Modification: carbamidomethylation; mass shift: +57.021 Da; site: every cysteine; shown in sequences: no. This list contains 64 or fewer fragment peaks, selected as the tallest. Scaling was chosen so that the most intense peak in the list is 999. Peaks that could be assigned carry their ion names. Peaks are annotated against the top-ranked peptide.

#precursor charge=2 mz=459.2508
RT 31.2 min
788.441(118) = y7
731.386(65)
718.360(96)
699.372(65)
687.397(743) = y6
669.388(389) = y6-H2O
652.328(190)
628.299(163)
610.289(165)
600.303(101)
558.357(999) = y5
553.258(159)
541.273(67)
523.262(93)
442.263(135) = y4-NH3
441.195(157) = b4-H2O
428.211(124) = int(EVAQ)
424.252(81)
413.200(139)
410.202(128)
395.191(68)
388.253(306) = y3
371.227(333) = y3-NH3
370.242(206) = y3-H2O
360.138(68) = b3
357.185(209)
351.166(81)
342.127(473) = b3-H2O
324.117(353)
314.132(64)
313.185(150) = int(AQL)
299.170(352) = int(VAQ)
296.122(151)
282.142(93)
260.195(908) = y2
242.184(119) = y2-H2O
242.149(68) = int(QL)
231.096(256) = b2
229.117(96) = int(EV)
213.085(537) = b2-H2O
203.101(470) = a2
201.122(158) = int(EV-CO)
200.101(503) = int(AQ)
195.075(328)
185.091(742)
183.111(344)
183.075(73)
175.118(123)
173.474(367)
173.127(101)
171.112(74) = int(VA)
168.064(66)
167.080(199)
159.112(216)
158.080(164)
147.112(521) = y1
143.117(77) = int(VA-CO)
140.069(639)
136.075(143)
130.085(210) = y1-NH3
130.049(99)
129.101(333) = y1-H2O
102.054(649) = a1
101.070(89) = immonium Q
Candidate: ETEVAQLK
Assignment confidence: 99%
Molecular formula: C39H68N10O15; Monoisotopic mass: 916.4866 Da; Error: +0.5 ppm; Cleavages seen: 6 of 7; Protein match: Myosin-9 (ROHU_007239, A0A498MEV5); Protein positions: 690-697
Looks chimeric with: RAEPSSVVDYQK (3+), giving 357.185 b3 | 553.258 y4 | 628.299 b6 | 652.328 y5

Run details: Source organism: Labeo rohita. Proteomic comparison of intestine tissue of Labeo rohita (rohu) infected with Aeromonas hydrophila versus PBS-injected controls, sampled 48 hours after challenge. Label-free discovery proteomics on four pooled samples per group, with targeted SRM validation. Sample details: material: intestine tissue; treatment: vehicle (PBS injection); time: 48 hours post infection. Digestion enzyme: trypsin. The mass spectrometer used was Orbitrap Fusion, with HCD as the fragmentation method.